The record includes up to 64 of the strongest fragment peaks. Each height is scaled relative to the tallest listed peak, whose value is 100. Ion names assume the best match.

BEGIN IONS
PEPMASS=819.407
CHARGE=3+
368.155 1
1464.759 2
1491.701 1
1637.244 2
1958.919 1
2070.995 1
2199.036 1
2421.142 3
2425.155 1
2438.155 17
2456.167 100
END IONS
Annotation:
* 368.155 = b3-H2O
* 2070.995 = y19
ID: EQQIVIQSSGGLSKDDIENM[+15.9949]VK with a sodium ion in place of a proton (+21.982 Da); the site is not settled
Probability: 40%

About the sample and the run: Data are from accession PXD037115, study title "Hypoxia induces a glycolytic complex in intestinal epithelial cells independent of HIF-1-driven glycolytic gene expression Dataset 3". The sample analysed here came from Homo sapiens. Recorded for this sample: strain: Caco-2; material: cells. Protein digestion was performed with trypsin. The mass spectrometer was Q Exactive. Peaks come from MaxQuant's processed lists, in which most multiply charged fragments are given as 1+.